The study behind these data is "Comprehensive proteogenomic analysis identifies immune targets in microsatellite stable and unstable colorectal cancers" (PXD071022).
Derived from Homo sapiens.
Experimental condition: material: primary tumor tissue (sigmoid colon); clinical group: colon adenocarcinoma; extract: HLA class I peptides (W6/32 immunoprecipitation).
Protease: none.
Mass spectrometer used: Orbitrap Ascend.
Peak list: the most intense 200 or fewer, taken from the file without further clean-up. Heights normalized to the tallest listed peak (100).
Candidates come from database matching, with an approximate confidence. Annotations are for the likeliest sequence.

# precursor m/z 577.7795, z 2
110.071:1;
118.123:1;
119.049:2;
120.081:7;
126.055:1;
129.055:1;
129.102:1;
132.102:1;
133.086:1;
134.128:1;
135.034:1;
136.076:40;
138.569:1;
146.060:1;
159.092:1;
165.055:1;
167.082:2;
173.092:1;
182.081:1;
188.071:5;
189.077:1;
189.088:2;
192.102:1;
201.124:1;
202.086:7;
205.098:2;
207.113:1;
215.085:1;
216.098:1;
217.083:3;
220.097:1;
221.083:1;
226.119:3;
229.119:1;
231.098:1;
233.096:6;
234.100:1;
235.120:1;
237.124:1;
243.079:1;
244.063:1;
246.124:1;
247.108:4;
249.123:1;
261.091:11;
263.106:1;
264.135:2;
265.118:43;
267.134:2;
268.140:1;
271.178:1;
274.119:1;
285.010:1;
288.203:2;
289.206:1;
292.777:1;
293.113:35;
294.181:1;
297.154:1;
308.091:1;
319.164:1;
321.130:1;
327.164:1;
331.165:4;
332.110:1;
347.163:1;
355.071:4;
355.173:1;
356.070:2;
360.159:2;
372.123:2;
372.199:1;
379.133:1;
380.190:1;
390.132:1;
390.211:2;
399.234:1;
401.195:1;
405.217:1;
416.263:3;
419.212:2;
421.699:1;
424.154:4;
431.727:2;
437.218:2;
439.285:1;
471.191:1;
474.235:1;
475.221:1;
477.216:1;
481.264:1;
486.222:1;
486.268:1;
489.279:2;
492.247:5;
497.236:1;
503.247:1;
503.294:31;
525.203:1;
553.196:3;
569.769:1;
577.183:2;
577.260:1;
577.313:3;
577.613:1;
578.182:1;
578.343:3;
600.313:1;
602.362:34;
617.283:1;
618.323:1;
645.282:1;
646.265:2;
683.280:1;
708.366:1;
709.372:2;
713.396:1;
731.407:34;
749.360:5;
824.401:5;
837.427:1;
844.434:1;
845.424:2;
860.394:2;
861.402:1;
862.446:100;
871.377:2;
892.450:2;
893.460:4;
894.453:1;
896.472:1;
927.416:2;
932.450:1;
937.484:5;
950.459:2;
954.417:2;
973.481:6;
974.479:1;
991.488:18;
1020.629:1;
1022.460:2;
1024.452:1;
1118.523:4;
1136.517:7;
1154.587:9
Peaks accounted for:
y7 862.446
a2 265.118
imm. Y 136.076
b2 293.113
y5 602.362
y6 731.407
y4 503.294
y8 991.488
internal EM 261.091
y8-H2O 973.481
internal EM-CO 233.096
b3 424.154
b4 553.196
y3 416.263
y2 288.203
internal EME-H2O 372.123
internal MEV 360.159
y7-NH3 845.424
y7(2+) 431.727
y6-H2O 713.396
y7-H2O 844.434
a4 525.203
y3-NH3 399.234
internal SQ 216.098
y4-NH3 486.268
internal EM-H2O 243.079
internal EME 390.132
internal EV 229.119
internal EV-CO 201.124
y1 132.102
internal SQR 372.199
y2-NH3 271.178
y2+i 289.206
y8-H2O+i 974.479
internal EM-CO+i 234.100
Proposed peptides:
* YEMEVSQRL (almost certain, 99%)
Modified residues: none; Monoisotopic mass: 1153.5438 Da; Precursor mass error: +0.6 ppm; Share of listed intensity explained: 67%; Bonds covered: 8 of 8; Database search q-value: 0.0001; Protein's organism: Homo sapiens; Neutral mass: 1153.544 Da; Stretches of unproven order: none